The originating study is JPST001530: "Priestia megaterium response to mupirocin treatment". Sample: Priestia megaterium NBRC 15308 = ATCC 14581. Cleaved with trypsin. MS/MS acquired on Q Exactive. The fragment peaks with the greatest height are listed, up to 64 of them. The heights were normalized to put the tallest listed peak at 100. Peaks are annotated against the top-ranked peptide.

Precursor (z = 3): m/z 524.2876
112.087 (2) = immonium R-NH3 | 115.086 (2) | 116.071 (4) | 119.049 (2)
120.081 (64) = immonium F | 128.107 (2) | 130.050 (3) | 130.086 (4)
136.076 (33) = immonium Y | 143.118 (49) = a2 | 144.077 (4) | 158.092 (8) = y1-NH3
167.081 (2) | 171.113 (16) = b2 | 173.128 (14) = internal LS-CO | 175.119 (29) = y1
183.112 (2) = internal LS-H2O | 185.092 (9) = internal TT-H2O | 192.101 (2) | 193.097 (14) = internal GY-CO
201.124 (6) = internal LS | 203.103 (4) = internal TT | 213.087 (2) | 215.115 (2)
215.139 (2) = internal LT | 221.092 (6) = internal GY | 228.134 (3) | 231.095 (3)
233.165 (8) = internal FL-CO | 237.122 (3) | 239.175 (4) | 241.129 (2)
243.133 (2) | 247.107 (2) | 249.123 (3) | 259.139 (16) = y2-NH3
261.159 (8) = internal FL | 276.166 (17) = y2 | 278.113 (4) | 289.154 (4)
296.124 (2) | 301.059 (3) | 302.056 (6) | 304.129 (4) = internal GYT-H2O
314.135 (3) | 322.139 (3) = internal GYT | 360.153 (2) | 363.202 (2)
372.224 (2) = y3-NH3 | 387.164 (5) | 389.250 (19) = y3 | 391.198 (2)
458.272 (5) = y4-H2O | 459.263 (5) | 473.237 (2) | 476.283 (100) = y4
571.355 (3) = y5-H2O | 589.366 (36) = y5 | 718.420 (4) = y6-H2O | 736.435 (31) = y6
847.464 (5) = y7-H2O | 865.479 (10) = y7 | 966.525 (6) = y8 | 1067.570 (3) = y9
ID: GLIGYTTEFLSLTR, confident, 99%
Modifications: none | Molecular formula: C72H115N17O22 | Error: +0.5 ppm | Explained intensity: 86% | Protein's organism: Priestia megaterium | Precursor neutral mass: 1569.841 Da